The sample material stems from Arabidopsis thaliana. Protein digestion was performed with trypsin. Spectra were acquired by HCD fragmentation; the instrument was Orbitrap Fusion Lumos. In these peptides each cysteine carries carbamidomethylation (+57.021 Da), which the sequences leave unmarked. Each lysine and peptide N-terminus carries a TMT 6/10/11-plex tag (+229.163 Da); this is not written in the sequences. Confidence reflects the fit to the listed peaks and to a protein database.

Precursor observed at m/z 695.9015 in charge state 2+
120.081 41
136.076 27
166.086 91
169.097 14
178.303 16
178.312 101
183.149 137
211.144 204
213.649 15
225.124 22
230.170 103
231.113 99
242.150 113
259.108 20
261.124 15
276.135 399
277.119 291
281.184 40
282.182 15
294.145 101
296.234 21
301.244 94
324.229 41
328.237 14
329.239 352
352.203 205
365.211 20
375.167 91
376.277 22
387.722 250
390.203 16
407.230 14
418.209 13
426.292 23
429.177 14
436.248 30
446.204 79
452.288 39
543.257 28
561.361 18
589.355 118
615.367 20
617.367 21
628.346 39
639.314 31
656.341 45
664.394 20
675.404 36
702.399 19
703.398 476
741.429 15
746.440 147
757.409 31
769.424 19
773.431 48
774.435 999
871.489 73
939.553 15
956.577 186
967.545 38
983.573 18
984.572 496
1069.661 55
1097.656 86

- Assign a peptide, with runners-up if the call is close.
  VPYNAPLIQF [secure, 99%]

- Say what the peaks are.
  120.081 → F immonium
136.076 → Y immonium
166.086 → y1
169.097 → int. AP
183.149 → int. PL-CO
211.144 → int. PL
230.170 → cleaved tag
242.150 → int. IQ
261.124 → int. PY
276.135 → y2-H2O
277.119 → y2-NH3
282.182 → int. APL
294.145 → y2
301.244 → a1
324.229 → int. PLI
329.239 → b1
375.167 → int. PYN
390.203 → y3-NH3
407.230 → y3
426.292 → b2
446.204 → int. PYNA
452.288 → int. PLIQ
543.257 → int. PYNAP
561.361 → a3
589.355 → b3
617.367 → y5
656.341 → int. PYNAPL
675.404 → a4
703.398 → b4
746.440 → a5
757.409 → b5-NH3
774.435 → b5
871.489 → b6
956.577 → a7
967.545 → b7-NH3
984.572 → b7
1069.661 → a8
1097.656 → b8

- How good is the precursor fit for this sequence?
  The calculated m/z equals 695.9002; accordingly, the error equals +1.8 ppm.

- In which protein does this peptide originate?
  Phosphoenolpyruvate carboxylase 2 (PPC2, Q5GM68), residues 271 to 280; it is shared, with other genes numbering 6.

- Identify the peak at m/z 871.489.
  The ion at m/z 871.489 is b6, corresponding to the first 6 residues (VPYNAP), charge 1+.

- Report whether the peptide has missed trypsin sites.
  No site was missed.